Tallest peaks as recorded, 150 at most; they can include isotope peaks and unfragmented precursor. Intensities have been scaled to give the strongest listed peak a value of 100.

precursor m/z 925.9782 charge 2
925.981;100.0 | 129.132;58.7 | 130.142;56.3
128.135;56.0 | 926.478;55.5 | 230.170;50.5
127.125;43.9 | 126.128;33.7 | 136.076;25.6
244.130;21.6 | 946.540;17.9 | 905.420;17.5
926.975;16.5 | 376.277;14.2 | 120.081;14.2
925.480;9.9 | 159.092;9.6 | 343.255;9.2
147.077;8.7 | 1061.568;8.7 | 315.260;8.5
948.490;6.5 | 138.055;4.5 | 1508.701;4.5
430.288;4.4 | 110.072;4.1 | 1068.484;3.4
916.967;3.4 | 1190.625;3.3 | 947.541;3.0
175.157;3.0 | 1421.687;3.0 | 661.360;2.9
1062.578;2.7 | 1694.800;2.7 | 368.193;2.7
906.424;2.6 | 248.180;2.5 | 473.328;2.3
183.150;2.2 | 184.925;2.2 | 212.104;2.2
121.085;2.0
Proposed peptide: [TMT6plex]-LSC[Carbamidomethyl]AEDYLSVVLN[Ammonia-loss]R
Certainty: very weak
Peak assignments: 946.54 y8, 1061.57 y9, 1190.63 y10, 1421.69 y12, 1508.70 y13, 343.26 b1, 430.29 b2, 661.36 b4, 905.42 b6, 1068.48 b7, 368.19 y3-17, 315.26 a1, 916.97 precursor-18^2, 925.98 precursor^2, 136.08 imm(Y), 230.17 whole tag, 126.13 reporter ion, 127.13 reporter ion, 128.14 reporter ion, 129.13 reporter ion, 130.14 reporter ion, 906.42 b6+i, 926.48 precursor^2+i, 926.98 precursor^2+2i, 947.54 y8+i, 1062.58 y9+i

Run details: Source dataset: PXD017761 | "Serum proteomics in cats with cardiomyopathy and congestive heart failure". Origin (species): Felis catus. Sample details: material: serum. Protein digestion was performed with trypsin. Data were collected on Q Exactive.